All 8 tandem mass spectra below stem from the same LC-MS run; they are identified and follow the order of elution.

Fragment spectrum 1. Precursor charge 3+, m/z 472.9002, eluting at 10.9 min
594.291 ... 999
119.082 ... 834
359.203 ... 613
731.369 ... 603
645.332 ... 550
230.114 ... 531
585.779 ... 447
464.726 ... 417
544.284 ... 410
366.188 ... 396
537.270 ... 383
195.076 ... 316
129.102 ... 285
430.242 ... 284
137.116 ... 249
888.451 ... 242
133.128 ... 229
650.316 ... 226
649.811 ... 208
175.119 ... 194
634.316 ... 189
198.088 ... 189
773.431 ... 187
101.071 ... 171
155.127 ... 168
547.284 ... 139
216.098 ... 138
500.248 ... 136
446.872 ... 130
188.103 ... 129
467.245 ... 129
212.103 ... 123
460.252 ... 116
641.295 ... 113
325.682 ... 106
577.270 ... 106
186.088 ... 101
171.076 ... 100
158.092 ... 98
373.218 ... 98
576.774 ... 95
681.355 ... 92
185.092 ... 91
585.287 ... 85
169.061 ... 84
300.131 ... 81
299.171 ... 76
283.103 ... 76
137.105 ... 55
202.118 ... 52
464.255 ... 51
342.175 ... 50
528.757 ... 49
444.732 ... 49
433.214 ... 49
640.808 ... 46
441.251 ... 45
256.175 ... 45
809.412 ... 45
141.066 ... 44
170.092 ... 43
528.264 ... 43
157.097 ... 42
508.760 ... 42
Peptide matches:
- TQNGQDKTNAPSR, 0.99
Error: +2.4 ppm
Intensity explained: 55%
Taxon: Homo sapiens
Labelled peaks: immonium Q at 101.07, int(PS-CO) at 157.10, y1-NH3 at 158.09, y1 at 175.12, int(PS) at 185.09, int(GQ) at 186.09, int(TN-CO) at 188.10, int(TN-H2O) at 198.09, a2 at 202.12, b2-H2O at 212.10, int(TN) at 216.10, b2 at 230.11, int(QNG) at 300.13, y3-NH3 at 342.18, y3 at 359.20, y4 at 430.24, y8²⁺ at 444.73, y9-NH3²⁺ at 500.25, y9²⁺ at 508.76, y10-H2O²⁺ at 528.26, y10-NH3²⁺ at 528.76, y10²⁺ at 537.27, y5 at 544.28, y11-H2O²⁺ at 585.29, y11-NH3²⁺ at 585.78, y11²⁺ at 594.29, y6 at 645.33, y12-NH3²⁺ at 649.81, y12-NH3²⁺ iso1 at 650.32, y7 at 773.43, y8 at 888.45

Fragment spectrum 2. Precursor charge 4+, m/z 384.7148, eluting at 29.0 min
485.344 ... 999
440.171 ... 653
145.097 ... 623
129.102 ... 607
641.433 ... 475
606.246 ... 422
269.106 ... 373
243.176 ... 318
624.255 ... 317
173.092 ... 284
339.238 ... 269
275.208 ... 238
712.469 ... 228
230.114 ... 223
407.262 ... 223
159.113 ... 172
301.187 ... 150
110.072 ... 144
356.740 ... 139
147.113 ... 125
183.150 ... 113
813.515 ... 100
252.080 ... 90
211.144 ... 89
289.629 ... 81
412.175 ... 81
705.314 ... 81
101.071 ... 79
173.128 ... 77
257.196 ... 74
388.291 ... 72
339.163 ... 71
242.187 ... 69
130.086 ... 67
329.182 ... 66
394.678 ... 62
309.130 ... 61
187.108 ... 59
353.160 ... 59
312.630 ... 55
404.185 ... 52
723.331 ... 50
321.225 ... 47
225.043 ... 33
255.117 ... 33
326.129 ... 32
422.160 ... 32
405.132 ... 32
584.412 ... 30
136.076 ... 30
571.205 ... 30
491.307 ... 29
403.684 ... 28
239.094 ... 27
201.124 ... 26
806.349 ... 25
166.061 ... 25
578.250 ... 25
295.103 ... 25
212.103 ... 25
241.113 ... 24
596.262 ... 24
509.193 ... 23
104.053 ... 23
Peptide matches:
- MHGGGPSVTAGVPLKK, 0.99
Error: +0.7 ppm
Intensity explained: 91%
Taxon: Homo sapiens
Labelled peaks: immonium M at 104.05, immonium H at 110.07, y1-H2O at 129.10, y1-NH3 at 130.09, int(TA-CO) at 145.10, y1 at 147.11, int(SV-CO) at 159.11, int(TA) at 173.09, int(VT-CO) at 173.13, int(PL-CO) at 183.15, int(SV) at 187.11, int(VT) at 201.12, int(PL) at 211.14, int(GGP) at 212.10, int(TAG) at 230.11, a2 at 241.11, int(LK) at 242.19, y4²⁺ at 243.18, y2-H2O at 257.20, b2 at 269.11, y2 at 275.21, int(HGGG) at 309.13, b7²⁺ at 312.63, y6²⁺ at 321.23, b3 at 326.13, int(VTAG) at 329.18, int(PLK) at 339.24, b8-H2O²⁺ at 353.16, y7²⁺ at 356.74, y3 at 388.29, b9-H2O²⁺ at 403.68, y8²⁺ at 407.26, a5 at 412.18, b5-H2O at 422.16, b5 at 440.17, y4 at 485.34, y10-H2O²⁺ at 491.31, y5 at 584.41, a7 at 596.26, b7-H2O at 606.25, b7 at 624.26, y6 at 641.43, b8-H2O at 705.31, y7 at 712.47, b8 at 723.33, b9-H2O at 806.35, y8 at 813.52

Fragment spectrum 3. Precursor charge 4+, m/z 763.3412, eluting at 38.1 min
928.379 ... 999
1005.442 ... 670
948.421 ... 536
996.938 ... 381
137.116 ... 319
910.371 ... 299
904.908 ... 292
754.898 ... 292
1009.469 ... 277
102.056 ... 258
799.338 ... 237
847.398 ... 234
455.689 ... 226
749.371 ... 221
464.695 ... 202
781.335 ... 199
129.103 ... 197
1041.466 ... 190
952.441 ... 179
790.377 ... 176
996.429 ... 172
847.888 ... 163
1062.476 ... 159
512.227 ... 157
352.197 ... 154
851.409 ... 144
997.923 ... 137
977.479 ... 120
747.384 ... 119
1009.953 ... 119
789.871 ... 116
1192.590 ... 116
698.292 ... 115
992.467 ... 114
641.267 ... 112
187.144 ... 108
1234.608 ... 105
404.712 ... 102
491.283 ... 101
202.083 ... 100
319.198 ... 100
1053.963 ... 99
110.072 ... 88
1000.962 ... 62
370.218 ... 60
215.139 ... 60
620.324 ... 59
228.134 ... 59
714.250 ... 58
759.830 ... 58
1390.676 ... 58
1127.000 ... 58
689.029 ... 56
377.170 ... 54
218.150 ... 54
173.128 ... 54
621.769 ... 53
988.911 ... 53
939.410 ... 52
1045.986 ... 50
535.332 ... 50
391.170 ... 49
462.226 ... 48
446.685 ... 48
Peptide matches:
- TLHC[Carbamidomethyl]EGTEINSDDEQESKEVEETATAK, 0.99
Error: +1.7 ppm
Intensity explained: 70%
Taxon: Homo sapiens
Labelled peaks: immonium E at 102.06, immonium H at 110.07, y1-H2O at 129.10, a2 at 187.14, int(NS) at 202.08, b2 at 215.14, y2 at 218.15, int(IN) at 228.13, y3 at 319.20, b3 at 352.20, b7-H2O²⁺ at 391.17, b8-H2O²⁺ at 455.69, b8²⁺ at 464.70, y5 at 491.28, b4 at 512.23, y6 at 620.32, b11²⁺ at 621.77, b5 at 641.27, b6 at 698.29, y7 at 749.37, b7-H2O at 781.34, y14²⁺ at 789.87, y14²⁺ iso1 at 790.38, b7 at 799.34, y15²⁺ at 847.40, y16²⁺ at 904.91, b8-H2O at 910.37, b8 at 928.38, y17-H2O²⁺ at 939.41, y17²⁺ at 948.42, y9 at 977.48, y18-H2O²⁺ at 996.43, y18-NH3²⁺ at 996.94, y18²⁺ at 1005.44, b9 at 1041.47, y11 at 1192.59

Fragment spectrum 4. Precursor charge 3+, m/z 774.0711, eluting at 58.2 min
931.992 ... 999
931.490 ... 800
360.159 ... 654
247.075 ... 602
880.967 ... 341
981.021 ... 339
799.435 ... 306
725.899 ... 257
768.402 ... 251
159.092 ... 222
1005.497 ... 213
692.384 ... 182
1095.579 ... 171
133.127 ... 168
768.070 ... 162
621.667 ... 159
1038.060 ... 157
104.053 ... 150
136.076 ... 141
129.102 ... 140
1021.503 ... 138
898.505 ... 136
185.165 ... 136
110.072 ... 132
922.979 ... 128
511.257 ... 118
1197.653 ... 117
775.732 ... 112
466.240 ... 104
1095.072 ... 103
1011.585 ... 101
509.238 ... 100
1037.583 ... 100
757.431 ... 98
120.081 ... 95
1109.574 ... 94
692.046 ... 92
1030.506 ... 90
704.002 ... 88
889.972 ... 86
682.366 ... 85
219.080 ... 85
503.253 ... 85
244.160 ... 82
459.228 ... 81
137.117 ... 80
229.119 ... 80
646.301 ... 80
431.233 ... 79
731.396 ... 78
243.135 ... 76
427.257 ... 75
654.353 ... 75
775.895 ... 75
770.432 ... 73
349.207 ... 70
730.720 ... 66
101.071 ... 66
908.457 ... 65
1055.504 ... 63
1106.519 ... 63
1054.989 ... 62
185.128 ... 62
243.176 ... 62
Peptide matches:
- MDLVTYFGKRPPGVLHC[Carbamidomethyl]TTK, 0.99
Error: +2.0 ppm
Intensity explained: 67%
Taxon: Homo sapiens
Labelled peaks: immonium M at 104.05, immonium H at 110.07, immonium F at 120.08, y1-H2O at 129.10, immonium Y at 136.08, a2 at 219.08, int(DL) at 229.12, b2 at 247.08, y3 at 349.21, b3 at 360.16, a4 at 431.23, b4 at 459.23, y4 at 509.24, int(VTYF) at 511.26, y5 at 646.30, y17³⁺ at 654.35, y18³⁺ at 692.05, y18³⁺ iso1 at 692.38, y13²⁺ at 725.90, p-H2O³⁺ at 768.07, p-NH3³⁺ at 768.40, y14²⁺ at 799.44, y15²⁺ at 880.97, y16-NH3²⁺ at 922.98, y16²⁺ at 931.49, y16²⁺ iso1 at 931.99, y17²⁺ at 981.02, y19²⁺ at 1095.07, y19²⁺ iso1 at 1095.58, y10 at 1109.57

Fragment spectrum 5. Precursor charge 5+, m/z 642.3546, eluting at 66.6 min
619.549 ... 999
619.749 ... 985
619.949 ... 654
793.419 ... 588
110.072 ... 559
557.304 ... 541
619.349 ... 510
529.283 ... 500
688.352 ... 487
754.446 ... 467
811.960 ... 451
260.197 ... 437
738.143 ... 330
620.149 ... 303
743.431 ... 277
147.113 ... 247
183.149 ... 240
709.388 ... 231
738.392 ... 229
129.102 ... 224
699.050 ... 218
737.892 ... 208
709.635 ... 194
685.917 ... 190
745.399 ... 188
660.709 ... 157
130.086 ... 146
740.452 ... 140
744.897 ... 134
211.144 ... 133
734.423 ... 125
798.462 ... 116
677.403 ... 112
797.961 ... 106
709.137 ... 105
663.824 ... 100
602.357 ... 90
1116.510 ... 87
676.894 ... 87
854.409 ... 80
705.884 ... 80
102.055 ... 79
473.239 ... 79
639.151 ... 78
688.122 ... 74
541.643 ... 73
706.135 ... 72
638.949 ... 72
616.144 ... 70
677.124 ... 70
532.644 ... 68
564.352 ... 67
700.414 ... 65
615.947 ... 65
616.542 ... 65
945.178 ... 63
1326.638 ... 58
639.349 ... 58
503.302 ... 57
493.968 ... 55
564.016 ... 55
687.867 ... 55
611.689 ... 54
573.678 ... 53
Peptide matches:
- DPSGRPLRLPPVLSHPIFDNRAPNTAELK, 0.90
Error: +1.7 ppm
Intensity explained: 66%
Taxon: Homo sapiens
Labelled peaks: immonium E at 102.06, immonium H at 110.07, y1-H2O at 129.10, y1-NH3 at 130.09, y1 at 147.11, y2 at 260.20, int(PIFD) at 473.24, y14³⁺ at 529.28, b15³⁺ at 541.64, y10²⁺ at 557.30, b17³⁺ at 611.69, y28⁵⁺ at 619.35, y28⁵⁺ iso1 at 619.55, y28⁵⁺ iso2 at 619.75, y28⁵⁺ iso3 at 619.95, p-NH3⁵⁺ at 638.95, p-NH3⁵⁺ iso1 at 639.15, p-NH3⁵⁺ iso2 at 639.35, b18³⁺ at 660.71, y12²⁺ at 688.35, b19³⁺ at 699.05, b14-H2O²⁺ at 734.42, b14²⁺ at 743.43, y13²⁺ at 744.90, y13²⁺ iso1 at 745.40, y14²⁺ at 793.42, b15²⁺ at 811.96

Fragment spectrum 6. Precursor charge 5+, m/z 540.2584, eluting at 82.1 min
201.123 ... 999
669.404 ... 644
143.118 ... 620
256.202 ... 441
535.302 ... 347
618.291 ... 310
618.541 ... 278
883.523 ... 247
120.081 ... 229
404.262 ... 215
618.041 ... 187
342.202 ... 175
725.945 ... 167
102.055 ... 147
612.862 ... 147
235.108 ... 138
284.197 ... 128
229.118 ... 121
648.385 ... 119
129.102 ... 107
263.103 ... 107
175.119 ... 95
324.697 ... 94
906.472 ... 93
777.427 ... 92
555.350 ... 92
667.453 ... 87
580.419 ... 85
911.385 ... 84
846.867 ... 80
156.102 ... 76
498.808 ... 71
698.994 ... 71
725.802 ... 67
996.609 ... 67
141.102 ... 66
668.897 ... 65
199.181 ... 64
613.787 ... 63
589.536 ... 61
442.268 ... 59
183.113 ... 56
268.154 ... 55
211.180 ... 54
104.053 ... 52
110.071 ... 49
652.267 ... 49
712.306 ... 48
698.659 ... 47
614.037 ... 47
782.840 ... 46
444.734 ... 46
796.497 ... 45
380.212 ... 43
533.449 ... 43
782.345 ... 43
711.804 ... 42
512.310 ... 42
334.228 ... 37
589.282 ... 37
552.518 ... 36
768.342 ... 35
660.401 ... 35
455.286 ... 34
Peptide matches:
- DIDFLKEEEHDC[Carbamidomethyl]FLEEIMTKR, 0.90
Error: +3.5 ppm
Intensity explained: 35%
Taxon: Homo sapiens
Labelled peaks: immonium E at 102.06, immonium M at 104.05, immonium H at 110.07, immonium F at 120.08, y1 at 175.12, a2 at 201.12, b2 at 229.12, y4²⁺ at 268.15, y5²⁺ at 324.70, y6-H2O²⁺ at 380.21, y3 at 404.26, y7-H2O²⁺ at 444.73, y4 at 535.30, y5 at 648.39, y16³⁺ at 698.66, y16³⁺ iso1 at 698.99, y6 at 777.43, y7 at 906.47

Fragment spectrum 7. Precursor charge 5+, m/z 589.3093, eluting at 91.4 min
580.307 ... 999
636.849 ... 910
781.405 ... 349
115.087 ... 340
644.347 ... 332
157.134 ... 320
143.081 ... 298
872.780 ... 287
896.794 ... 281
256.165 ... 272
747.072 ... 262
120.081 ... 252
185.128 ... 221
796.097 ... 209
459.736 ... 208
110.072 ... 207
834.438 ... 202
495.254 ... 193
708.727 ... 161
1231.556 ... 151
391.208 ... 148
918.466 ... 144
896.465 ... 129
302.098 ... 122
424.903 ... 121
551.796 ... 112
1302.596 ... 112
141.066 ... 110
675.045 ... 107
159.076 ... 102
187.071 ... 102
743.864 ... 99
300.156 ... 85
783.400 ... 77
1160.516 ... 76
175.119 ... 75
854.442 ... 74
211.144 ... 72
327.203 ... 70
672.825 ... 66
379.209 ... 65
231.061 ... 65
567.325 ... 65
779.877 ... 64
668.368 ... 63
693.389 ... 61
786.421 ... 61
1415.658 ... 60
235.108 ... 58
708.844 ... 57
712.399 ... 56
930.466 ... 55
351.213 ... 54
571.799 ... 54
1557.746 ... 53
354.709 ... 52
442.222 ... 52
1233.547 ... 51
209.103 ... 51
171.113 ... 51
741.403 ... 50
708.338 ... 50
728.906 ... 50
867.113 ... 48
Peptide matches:
- AALADDFDTPRVVDAILGLAHHGNGQLR, 0.99
Error: -1.9 ppm
Intensity explained: 85%
Taxon: Homo sapiens
Labelled peaks: immonium H at 110.07, a2 at 115.09, immonium F at 120.08, b2 at 143.08, int(AL-CO) at 157.13, int(AD-CO) at 159.08, int(LG) at 171.11, y1 at 175.12, int(AL) at 185.13, int(AD) at 187.07, int(AH) at 209.10, int(DD) at 231.06, b3 at 256.17, int(LAD) at 300.16, int(ADD) at 302.10, b4 at 327.20, int(GLAH) at 379.21, y7²⁺ at 391.21, y12³⁺ at 424.90, y8²⁺ at 459.74, y9²⁺ at 495.25, y10²⁺ at 551.80, int(PRVVD) at 567.33, y11-NH3²⁺ at 571.80, y11²⁺ at 580.31, y12²⁺ at 636.85, y6 at 644.35, y19³⁺ at 675.05, y13²⁺ at 693.39, y20³⁺ at 708.73, y14²⁺ at 728.91, b14²⁺ at 743.86, y21³⁺ at 747.07, y7 at 781.41, y15²⁺ at 786.42, y22³⁺ at 796.10, y23³⁺ at 834.44, y24³⁺ at 872.78, y25³⁺ at 896.47, y25³⁺ iso1 at 896.79, y8 at 918.47, b15 at 1557.75

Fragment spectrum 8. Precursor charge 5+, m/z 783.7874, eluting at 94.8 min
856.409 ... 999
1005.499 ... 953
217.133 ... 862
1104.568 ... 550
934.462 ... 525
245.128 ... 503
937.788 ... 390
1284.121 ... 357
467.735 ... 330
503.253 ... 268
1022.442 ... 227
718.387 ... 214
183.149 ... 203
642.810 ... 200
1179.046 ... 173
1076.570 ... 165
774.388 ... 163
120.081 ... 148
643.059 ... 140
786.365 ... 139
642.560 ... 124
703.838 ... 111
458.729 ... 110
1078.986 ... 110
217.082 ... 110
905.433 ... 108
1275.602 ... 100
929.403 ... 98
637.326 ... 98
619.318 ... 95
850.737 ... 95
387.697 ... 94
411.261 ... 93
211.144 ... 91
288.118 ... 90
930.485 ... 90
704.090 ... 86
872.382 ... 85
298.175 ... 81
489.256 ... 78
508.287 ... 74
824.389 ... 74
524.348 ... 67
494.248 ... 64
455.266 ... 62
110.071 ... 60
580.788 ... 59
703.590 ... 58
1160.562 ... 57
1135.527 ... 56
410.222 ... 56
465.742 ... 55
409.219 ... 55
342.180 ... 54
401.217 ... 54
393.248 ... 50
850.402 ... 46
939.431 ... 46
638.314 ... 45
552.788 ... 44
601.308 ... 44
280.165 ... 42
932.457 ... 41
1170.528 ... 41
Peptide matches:
- VREFSVTDAVPFPISLIWNHDSEDTEGVHEVFSR, 0.99
Error: +2.4 ppm
Intensity explained: 89%
Taxon: Homo sapiens
Labelled peaks: immonium H at 110.07, b2-NH3²⁺ at 120.08, int(PI-CO) at 183.15, int(PI) at 211.14, int(TD) at 217.08, int(PF-CO) at 217.13, int(PF) at 245.13, int(PIS-H2O) at 280.17, int(TDA) at 288.12, int(PIS) at 298.18, int(PFP) at 342.18, y6²⁺ at 387.70, b7-H2O²⁺ at 401.22, y3 at 409.22, b7²⁺ at 410.22, int(PISL) at 411.26, int(PFPI) at 455.27, b8-H2O²⁺ at 458.73, y8²⁺ at 465.74, b8²⁺ at 467.74, b9-H2O²⁺ at 494.25, b9²⁺ at 503.25, y4 at 508.29, int(PISLI) at 524.35, b10²⁺ at 552.79, y10²⁺ at 580.79, b11²⁺ at 601.31, b5 at 619.32, y5 at 637.33, b6 at 718.39, y6 at 774.39, y20³⁺ at 786.37, y22³⁺ at 856.41, y15²⁺ at 872.38, y23³⁺ at 905.43, y16²⁺ at 929.40, y8 at 930.49, b8 at 934.46, y24³⁺ at 937.79, b9 at 1005.50, y17²⁺ at 1022.44, a10 at 1076.57, y18²⁺ at 1078.99, b10 at 1104.57, y19²⁺ at 1135.53, y10 at 1160.56, y20-NH3²⁺ at 1170.53, y20²⁺ at 1179.05, y11 at 1275.60, y22²⁺ at 1284.12

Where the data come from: The sample is from Homo sapiens. Sample conditions: extract: whole proteome; method: triplex SILAC (light/medium/heavy), basic reversed-phase fractionation, Q Exactive; silac mix: light lenalidomide 1 uM, medium lenalidomide 10 uM, heavy DMSO; fraction: 04. The digesting enzyme was trypsin. Frag. method: HCD.